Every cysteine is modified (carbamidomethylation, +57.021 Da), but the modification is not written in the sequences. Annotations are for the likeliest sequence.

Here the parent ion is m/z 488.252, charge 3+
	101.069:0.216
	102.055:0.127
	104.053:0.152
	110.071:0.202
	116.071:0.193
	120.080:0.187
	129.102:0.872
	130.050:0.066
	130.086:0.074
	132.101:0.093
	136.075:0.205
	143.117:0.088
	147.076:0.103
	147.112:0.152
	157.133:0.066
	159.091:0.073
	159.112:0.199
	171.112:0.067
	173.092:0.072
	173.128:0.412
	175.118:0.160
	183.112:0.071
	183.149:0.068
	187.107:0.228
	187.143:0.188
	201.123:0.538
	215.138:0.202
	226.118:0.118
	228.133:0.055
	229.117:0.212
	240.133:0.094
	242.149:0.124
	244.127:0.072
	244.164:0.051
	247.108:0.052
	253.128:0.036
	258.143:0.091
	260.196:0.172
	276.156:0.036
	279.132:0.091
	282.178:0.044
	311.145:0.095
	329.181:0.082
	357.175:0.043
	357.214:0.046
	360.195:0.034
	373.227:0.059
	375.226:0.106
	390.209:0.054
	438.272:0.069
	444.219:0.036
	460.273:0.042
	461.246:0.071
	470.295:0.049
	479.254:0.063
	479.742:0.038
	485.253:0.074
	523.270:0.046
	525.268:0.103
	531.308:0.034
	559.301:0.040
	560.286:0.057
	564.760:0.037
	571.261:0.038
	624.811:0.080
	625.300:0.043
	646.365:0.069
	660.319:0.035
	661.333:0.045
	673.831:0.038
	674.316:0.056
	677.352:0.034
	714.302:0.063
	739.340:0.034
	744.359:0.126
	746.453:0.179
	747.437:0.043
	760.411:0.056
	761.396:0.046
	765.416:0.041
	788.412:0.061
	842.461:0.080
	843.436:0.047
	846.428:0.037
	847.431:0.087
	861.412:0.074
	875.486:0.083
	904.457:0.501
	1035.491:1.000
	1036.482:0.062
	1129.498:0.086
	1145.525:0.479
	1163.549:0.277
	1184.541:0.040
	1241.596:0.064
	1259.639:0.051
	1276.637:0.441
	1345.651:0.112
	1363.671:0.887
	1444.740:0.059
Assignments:
  101.07 Imm-Q
  104.05 Imm-M
  159.11 a2
  175.12 y1
  187.11 b2
  282.18 b3-H2O
  329.18 internal SLQ
  390.21 y3
  444.22 y4-NH3
  461.25 y4
  646.37 y6
  673.83 y13-NH3^2
  760.41 y7
  847.43 y8
  904.46 y9
  1035.49 y10
  1163.55 y11
  1276.64 y12
  1345.65 y13-H2O
  1363.67 y13
Interpretation: VSLQMGSNKGASQR
Assignment confidence: 99%
Bonds covered: 11 of 13
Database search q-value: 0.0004
Species: Mus musculus
Precursor neutral mass: 1461.734 Da
Order not shown by the fragments: K9-G10, S12-Q13

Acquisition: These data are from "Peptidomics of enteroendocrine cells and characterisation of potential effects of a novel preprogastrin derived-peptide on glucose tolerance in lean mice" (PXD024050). The specimen is from Mus musculus. Peptides analyzed as is, no protease digest. Instrument of acquisition: Q Exactive.